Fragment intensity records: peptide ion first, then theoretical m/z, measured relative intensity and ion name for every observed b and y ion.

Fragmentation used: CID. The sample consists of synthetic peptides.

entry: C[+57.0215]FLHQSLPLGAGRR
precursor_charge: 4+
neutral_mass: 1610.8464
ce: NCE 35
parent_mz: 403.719
peaks:
- mz: 130.085
  rel: 0.9
  label: "y3(3+)"
- mz: 153.764
  rel: 0.1
  label: "y4(3+)"
- mz: 166.114
  rel: 0.1
  label: "y2(2+)"
- mz: 175.119
  rel: 3.8
  label: "y1"
- mz: 194.624
  rel: 0.3
  label: "y3(2+)"
- mz: 210.466
  rel: 0.2
  label: "y6(3+)"
- mz: 230.143
  rel: 1.0
  label: "y4(2+)"
- mz: 242.817
  rel: 9.9
  label: "y7(3+)"
- mz: 258.654
  rel: 3.4
  label: "y5(2+)"
- mz: 308.106
  rel: 4.9
  label: "b2"
- mz: 315.196
  rel: 4.1
  label: "y6(2+)"
- mz: 331.220
  rel: 1.3
  label: "y2"
- mz: 343.658
  rel: 5.1
  label: "b5(2+)"
- mz: 352.209
  rel: 6.7
  label: "y10(3+)"
- mz: 363.722
  rel: 100.0
  label: "y7(2+)"
- mz: 387.174
  rel: 7.7
  label: "b6(2+)"
- mz: 388.242
  rel: 3.0
  label: "y3"
- mz: 397.895
  rel: 20.5
  label: "y11(3+)"
- mz: 420.264
  rel: 6.4
  label: "y8(2+)"
- mz: 421.190
  rel: 10.0
  label: "b3"
- mz: 435.590
  rel: 43.1
  label: "y12(3+)"
- mz: 443.716
  rel: 2.6
  label: "b7(2+)"
- mz: 459.279
  rel: 0.5
  label: "y4"
- mz: 463.780
  rel: 25.6
  label: "y9(2+)"
- mz: 479.919
  rel: 0.8
  label: "b13(3+)"
- mz: 484.613
  rel: 14.7
  label: "y13(3+)"
- mz: 492.242
  rel: 1.9
  label: "b8(2+)"
- mz: 516.300
  rel: 1.3
  label: "y5"
- mz: 527.809
  rel: 12.4
  label: "y10(2+)"
- mz: 548.784
  rel: 1.1
  label: "b9(2+)"
- mz: 558.249
  rel: 5.9
  label: "b4"
- mz: 577.295
  rel: 0.8
  label: "b10(2+)"
- mz: 596.339
  rel: 1.2
  label: "y11(2+)"
- mz: 629.384
  rel: 0.2
  label: "y6"
- mz: 641.324
  rel: 0.2
  label: "b12(2+)"
- mz: 686.308
  rel: 0.3
  label: "b5"
- mz: 719.375
  rel: 0.1
  label: "b13(2+)"
- mz: 726.415
  rel: 0.1
  label: "y13(2+)"
- mz: 726.437
  rel: 0.1
  label: "y7"
- mz: 773.340
  rel: 2.6
  label: "b6"
- mz: 886.424
  rel: 0.6
  label: "b7"
- mz: 926.553
  rel: 0.1
  label: "y9"

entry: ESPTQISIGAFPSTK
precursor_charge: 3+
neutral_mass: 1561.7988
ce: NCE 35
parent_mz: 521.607
peaks:
- mz: 216.626
  rel: 5.5
  label: "y4(2+)"
- mz: 217.082
  rel: 5.5
  label: "b2"
- mz: 248.160
  rel: 0.3
  label: "y2"
- mz: 290.160
  rel: 8.5
  label: "y5(2+)"
- mz: 314.135
  rel: 0.9
  label: "b3"
- mz: 325.679
  rel: 2.7
  label: "y6(2+)"
- mz: 335.193
  rel: 0.8
  label: "y3"
- mz: 354.190
  rel: 17.6
  label: "y7(2+)"
- mz: 410.732
  rel: 50.0
  label: "y8(2+)"
- mz: 415.182
  rel: 2.6
  label: "b4"
- mz: 432.245
  rel: 23.9
  label: "y4"
- mz: 454.248
  rel: 24.8
  label: "y9(2+)"
- mz: 510.790
  rel: 54.1
  label: "y10(2+)"
- mz: 543.241
  rel: 8.6
  label: "b5"
- mz: 574.819
  rel: 3.9
  label: "y11(2+)"
- mz: 579.314
  rel: 31.8
  label: "y5"
- mz: 625.343
  rel: 3.7
  label: "y12(2+)"
- mz: 650.351
  rel: 20.5
  label: "y6"
- mz: 656.325
  rel: 18.2
  label: "b6"
- mz: 673.869
  rel: 25.1
  label: "y13(2+)"
- mz: 707.372
  rel: 100.0
  label: "y7"
- mz: 717.385
  rel: 0.9
  label: "y14(2+)"
- mz: 743.357
  rel: 12.8
  label: "b7"
- mz: 820.456
  rel: 22.3
  label: "y8"
- mz: 856.441
  rel: 4.5
  label: "b8"
- mz: 907.488
  rel: 2.2
  label: "y9"
- mz: 913.463
  rel: 2.2
  label: "b9"
- mz: 984.500
  rel: 2.9
  label: "b10"
- mz: 1020.572
  rel: 0.4
  label: "y10"
- mz: 1131.568
  rel: 0.5
  label: "b11"

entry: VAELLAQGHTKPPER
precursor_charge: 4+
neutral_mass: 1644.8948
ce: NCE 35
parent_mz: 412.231
peaks:
- mz: 152.584
  rel: 0.1
  label: "y2(2+)"
- mz: 171.113
  rel: 69.2
  label: "b2"
- mz: 175.119
  rel: 2.4
  label: "y1"
- mz: 201.111
  rel: 8.8
  label: "y3(2+)"
- mz: 209.459
  rel: 0.5
  label: "y5(3+)"
- mz: 243.141
  rel: 8.8
  label: "y6(3+)"
- mz: 249.637
  rel: 10.2
  label: "y4(2+)"
- mz: 288.828
  rel: 0.3
  label: "y7(3+)"
- mz: 300.155
  rel: 16.5
  label: "b3"
- mz: 304.162
  rel: 0.5
  label: "y2"
- mz: 307.835
  rel: 3.6
  label: "y8(3+)"
- mz: 313.685
  rel: 2.3
  label: "y5(2+)"
- mz: 350.521
  rel: 8.2
  label: "y9(3+)"
- mz: 364.208
  rel: 3.9
  label: "y6(2+)"
- mz: 383.552
  rel: 2.0
  label: "b11(3+)"
- mz: 401.214
  rel: 5.4
  label: "y3"
- mz: 411.895
  rel: 0.3
  label: "y11(3+)"
- mz: 413.239
  rel: 0.3
  label: "b4"
- mz: 432.738
  rel: 4.1
  label: "y7(2+)"
- mz: 448.254
  rel: 0.7
  label: "b13(3+)"
- mz: 449.589
  rel: 1.3
  label: "y12(3+)"
- mz: 460.253
  rel: 0.8
  label: "b9(2+)"
- mz: 491.268
  rel: 1.4
  label: "b14(3+)"
- mz: 498.267
  rel: 22.2
  label: "y4"
- mz: 510.777
  rel: 18.1
  label: "b10(2+)"
- mz: 525.278
  rel: 45.2
  label: "y9(2+)"
- mz: 526.324
  rel: 11.9
  label: "b5"
- mz: 560.797
  rel: 100.0
  label: "y10(2+)"
- mz: 574.825
  rel: 1.5
  label: "b11(2+)"
- mz: 597.361
  rel: 2.3
  label: "b6"
- mz: 617.339
  rel: 74.1
  label: "y11(2+)"
- mz: 623.351
  rel: 3.4
  label: "b12(2+)"
- mz: 626.362
  rel: 1.2
  label: "y5"
- mz: 673.881
  rel: 29.6
  label: "y12(2+)"
- mz: 725.419
  rel: 0.8
  label: "b7"
- mz: 727.410
  rel: 0.7
  label: "y6"
- mz: 736.399
  rel: 1.4
  label: "b14(2+)"
- mz: 738.402
  rel: 0.7
  label: "y13(2+)"
- mz: 782.441
  rel: 0.1
  label: "b8"
- mz: 864.469
  rel: 0.1
  label: "y7"
- mz: 919.500
  rel: 0.1
  label: "b9"
- mz: 921.490
  rel: 0.2
  label: "y8"
- mz: 1020.547
  rel: 0.1
  label: "b10"
- mz: 1049.549
  rel: 0.1
  label: "y9"

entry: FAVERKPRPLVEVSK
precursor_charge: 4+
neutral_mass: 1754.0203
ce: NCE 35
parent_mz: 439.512
peaks:
- mz: 147.113
  rel: 1.3
  label: "y1"
- mz: 167.110
  rel: 0.1
  label: "y3(2+)"
- mz: 219.113
  rel: 7.2
  label: "b2"
- mz: 231.632
  rel: 0.2
  label: "y4(2+)"
- mz: 234.145
  rel: 1.1
  label: "y2"
- mz: 244.478
  rel: 0.5
  label: "b6(3+)"
- mz: 276.829
  rel: 0.1
  label: "b7(3+)"
- mz: 281.166
  rel: 0.4
  label: "y5(2+)"
- mz: 302.166
  rel: 0.2
  label: "b5(2+)"
- mz: 309.859
  rel: 0.3
  label: "y8(3+)"
- mz: 318.181
  rel: 0.7
  label: "b3"
- mz: 333.213
  rel: 3.9
  label: "y3"
- mz: 342.210
  rel: 0.6
  label: "y9(3+)"
- mz: 361.214
  rel: 0.3
  label: "b9(3+)"
- mz: 366.214
  rel: 0.8
  label: "b6(2+)"
- mz: 384.908
  rel: 0.8
  label: "y10(3+)"
- mz: 386.234
  rel: 0.9
  label: "y7(2+)"
- mz: 431.931
  rel: 2.0
  label: "b11(3+)"
- mz: 447.224
  rel: 0.7
  label: "b4"
- mz: 462.256
  rel: 3.5
  label: "y4"
- mz: 464.285
  rel: 0.6
  label: "y8(2+)"
- mz: 474.945
  rel: 6.2
  label: "b12(3+)"
- mz: 479.956
  rel: 9.7
  label: "y12(3+)"
- mz: 492.791
  rel: 1.9
  label: "b8(2+)"
- mz: 507.968
  rel: 2.7
  label: "b13(3+)"
- mz: 512.811
  rel: 100.0
  label: "y9(2+)"
- mz: 512.979
  rel: 100.0
  label: "y13(3+)"
- mz: 536.658
  rel: 95.5
  label: "y14(3+)"
- mz: 536.979
  rel: 95.5
  label: "b14(3+)"
- mz: 561.324
  rel: 0.8
  label: "y5"
- mz: 576.859
  rel: 1.0
  label: "y10(2+)"
- mz: 597.859
  rel: 3.1
  label: "b10(2+)"
- mz: 603.325
  rel: 3.4
  label: "b5"
- mz: 647.393
  rel: 5.0
  label: "b11(2+)"
- mz: 674.408
  rel: 0.3
  label: "y6"
- mz: 711.914
  rel: 8.4
  label: "b12(2+)"
- mz: 719.430
  rel: 0.1
  label: "y12(2+)"
- mz: 731.420
  rel: 1.6
  label: "b6"
- mz: 761.449
  rel: 4.3
  label: "b13(2+)"
- mz: 771.461
  rel: 0.6
  label: "y7"
- mz: 828.473
  rel: 0.1
  label: "b7"

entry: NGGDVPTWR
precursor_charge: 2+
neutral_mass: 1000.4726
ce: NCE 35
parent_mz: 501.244
peaks:
- mz: 172.072
  rel: 2.1
  label: "b2"
- mz: 175.119
  rel: 6.5
  label: "y1"
- mz: 229.093
  rel: 5.4
  label: "b3"
- mz: 280.153
  rel: 1.2
  label: "y4(2+)"
- mz: 344.120
  rel: 14.2
  label: "b4"
- mz: 361.198
  rel: 1.9
  label: "y2"
- mz: 387.201
  rel: 5.8
  label: "y6(2+)"
- mz: 415.711
  rel: 16.2
  label: "y7(2+)"
- mz: 443.188
  rel: 35.2
  label: "b5"
- mz: 444.222
  rel: 18.2
  label: "y8(2+)"
- mz: 462.246
  rel: 3.5
  label: "y3"
- mz: 540.241
  rel: 1.5
  label: "b6"
- mz: 559.299
  rel: 100.0
  label: "y4"
- mz: 641.289
  rel: 2.6
  label: "b7"
- mz: 658.367
  rel: 18.8
  label: "y5"
- mz: 773.394
  rel: 11.4
  label: "y6"
- mz: 827.368
  rel: 7.6
  label: "b8"
- mz: 830.416
  rel: 12.2
  label: "y7"
- mz: 887.437
  rel: 2.3
  label: "y8"